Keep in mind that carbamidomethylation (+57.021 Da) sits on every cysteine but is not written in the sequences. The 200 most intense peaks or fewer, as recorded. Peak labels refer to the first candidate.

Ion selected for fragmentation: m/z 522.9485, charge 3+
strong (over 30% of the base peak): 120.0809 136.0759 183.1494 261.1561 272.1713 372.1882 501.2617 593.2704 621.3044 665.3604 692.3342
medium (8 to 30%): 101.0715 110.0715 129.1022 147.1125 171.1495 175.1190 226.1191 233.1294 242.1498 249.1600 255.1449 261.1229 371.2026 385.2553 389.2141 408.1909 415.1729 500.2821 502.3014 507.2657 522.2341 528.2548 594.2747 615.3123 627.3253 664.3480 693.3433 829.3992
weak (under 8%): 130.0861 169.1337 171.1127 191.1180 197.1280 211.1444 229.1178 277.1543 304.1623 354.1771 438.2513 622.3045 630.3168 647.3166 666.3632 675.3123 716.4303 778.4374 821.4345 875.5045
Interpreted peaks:
* 101.0715 = imm Q
* 120.0809 = imm F
* 129.1022 = y1-18
* 130.0861 = y1-17
* 136.0759 = imm Y
* 147.1125 = y1
* 169.1337 = a2
* 183.1494 = internal PI-28
* 197.1280 = b2
* 211.1444 = internal PI
* 233.1294 = internal PY-28
* 242.1498 = internal LQ
* 249.1600 = internal IY-28
* 261.1229 = internal PY
* 261.1561 = y2
* 277.1543 = internal IY
* 371.2026 = y3-18
* 372.1882 = y3-17
* 389.2141 = y3
* 408.1909 = internal PYF
* 438.2513 = y7^2+
* 502.3014 = y4
* 507.2657 = b4
* 522.2341 = internal PYFN
* 593.2704 = internal PYFNA
* 594.2747 = internal PYFNA 13C
* 621.3044 = b5
* 622.3045 = b5 13C
* 664.3480 = a6
* 665.3604 = y5
* 666.3632 = y5 13C
* 675.3123 = b6-17
* 692.3342 = b6
* 693.3433 = b6 13C
* 778.4374 = y6
* 875.5045 = y7
Possible sequences: {"VPYFNAPIYLQNK": "99%"}
Mods: none | Molecular formula: C76H111N17O19 | Error: -0.3 ppm | Matched intensity: 72% | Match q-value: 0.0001 | Measured neutral mass: 1565.824 Da

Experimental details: Proteins were digested with trypsin. For these measurements the instrument was Q Exactive.